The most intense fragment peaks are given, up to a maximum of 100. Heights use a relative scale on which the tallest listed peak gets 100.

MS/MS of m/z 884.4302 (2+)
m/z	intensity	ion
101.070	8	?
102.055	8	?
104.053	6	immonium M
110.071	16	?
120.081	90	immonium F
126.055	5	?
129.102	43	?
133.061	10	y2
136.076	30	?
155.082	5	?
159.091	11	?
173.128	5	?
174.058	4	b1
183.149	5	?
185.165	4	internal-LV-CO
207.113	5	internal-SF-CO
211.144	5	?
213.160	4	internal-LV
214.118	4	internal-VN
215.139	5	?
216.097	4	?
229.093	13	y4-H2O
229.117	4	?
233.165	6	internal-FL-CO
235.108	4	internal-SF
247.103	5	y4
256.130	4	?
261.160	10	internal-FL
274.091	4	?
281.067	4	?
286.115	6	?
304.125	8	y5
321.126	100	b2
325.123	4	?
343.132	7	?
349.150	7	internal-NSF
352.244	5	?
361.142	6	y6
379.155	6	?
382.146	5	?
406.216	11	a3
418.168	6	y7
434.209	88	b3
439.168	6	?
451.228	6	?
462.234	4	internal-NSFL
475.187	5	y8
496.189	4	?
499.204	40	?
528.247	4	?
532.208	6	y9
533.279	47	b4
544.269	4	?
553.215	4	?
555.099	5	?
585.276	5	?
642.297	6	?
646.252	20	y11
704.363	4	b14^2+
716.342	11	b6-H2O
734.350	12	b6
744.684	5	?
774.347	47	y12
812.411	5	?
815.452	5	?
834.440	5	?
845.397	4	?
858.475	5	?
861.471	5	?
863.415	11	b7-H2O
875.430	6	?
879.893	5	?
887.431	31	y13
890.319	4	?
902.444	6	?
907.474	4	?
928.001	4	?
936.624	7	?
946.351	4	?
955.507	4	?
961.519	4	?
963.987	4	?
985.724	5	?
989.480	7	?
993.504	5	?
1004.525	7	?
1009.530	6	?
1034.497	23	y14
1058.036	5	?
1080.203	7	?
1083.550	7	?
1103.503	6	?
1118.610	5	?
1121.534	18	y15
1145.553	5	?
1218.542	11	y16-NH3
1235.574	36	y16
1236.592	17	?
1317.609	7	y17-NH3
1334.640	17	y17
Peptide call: (+42.01)-MFLVNSFLKGGGGGGGGGGG [99%]
PTMs: acetylation on the N-terminus | Molecular formula: C77H118N22O24S | Precursor mass error: +2.7 ppm | Matched intensity: 61% | Cleavages seen: 16 of 19 | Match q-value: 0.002 | Source protein: Calpain small subunit 1 (CAPNS1, P04632) | Protein positions: 1-20 | Measured neutral mass: 1766.846 Da | Order taken from the database: none

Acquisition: The sample under study is from Homo sapiens. Sample details: material: jejunum biopsy tissue; extract: peptides, guanidine HCl homogenate, acetonitrile precipitation, HLB solid phase extraction, reduced and alkylated. The spectra come from peptides that were not subjected to protease digestion. Data acquired on Q Exactive.